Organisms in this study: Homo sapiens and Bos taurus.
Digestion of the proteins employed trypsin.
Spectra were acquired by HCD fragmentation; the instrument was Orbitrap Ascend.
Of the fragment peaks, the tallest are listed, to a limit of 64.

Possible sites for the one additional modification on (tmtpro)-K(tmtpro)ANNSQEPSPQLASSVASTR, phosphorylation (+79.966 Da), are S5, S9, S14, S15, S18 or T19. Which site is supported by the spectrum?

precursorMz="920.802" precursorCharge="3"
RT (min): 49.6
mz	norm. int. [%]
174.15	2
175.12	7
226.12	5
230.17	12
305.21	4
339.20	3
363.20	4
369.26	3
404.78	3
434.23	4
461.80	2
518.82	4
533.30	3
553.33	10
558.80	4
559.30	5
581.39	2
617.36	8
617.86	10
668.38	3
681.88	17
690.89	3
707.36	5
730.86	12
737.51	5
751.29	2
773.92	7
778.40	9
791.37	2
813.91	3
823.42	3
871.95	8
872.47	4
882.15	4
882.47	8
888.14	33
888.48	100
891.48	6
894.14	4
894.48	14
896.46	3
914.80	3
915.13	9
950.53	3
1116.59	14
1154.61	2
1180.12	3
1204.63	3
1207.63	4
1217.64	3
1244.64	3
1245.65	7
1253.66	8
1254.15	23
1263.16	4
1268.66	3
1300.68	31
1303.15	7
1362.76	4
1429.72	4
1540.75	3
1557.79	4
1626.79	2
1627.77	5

The modification is located at S5, i.e. (tmtpro)-K(tmtpro)ANNS(ph)QEPSPQLASSVASTR. It is S5, and not S9, that fits b7++ at 730.86, y13 at 1300.68 and y14 at 1429.72. A modification at S5 accounts for b7++ at 730.86, y11 at 1116.59 and y13 at 1300.68, whereas one at S14 does not. b7++ at 730.86, y11 at 1116.59 and y13 at 1300.68: consistent with S5, not with S15.

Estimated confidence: confident, 99%
Assignments: y1 = 175.12, y3 = 363.20, y4 = 434.23, y5 = 533.30, y7 = 707.36, y8 = 778.40, y9 = 891.48, y11 = 1116.59, y11++ = 558.80, y13 = 1300.68, y14 = 1429.72, b1 = 737.51, b1++ = 369.26, b2++ = 404.78, b3++ = 461.80, b4++ = 518.82, b7++ = 730.86, b8 = 1557.79, b5-H3PO4++ = 553.33, b6-H3PO4++ = 617.36, b7-H3PO4 = 1362.76, b7-H3PO4++ = 681.88, b8-NH3 = 1540.75, b9-H2O = 1626.79, b9-NH3 = 1627.77, b9-H3PO4++ = 773.92, b9-H2O++ = 813.91, b19-H3PO4++ = 1244.64, parent-H3PO4+++ = 888.14, parent-H2O+++ = 914.80, parent-NH3+++ = 915.13, int. PQ = 226.12, int. PQL = 339.20, cleaved tag = 305.21, b6-H3PO4++ isotope = 617.86, parent-H3PO4+++ isotope = 888.48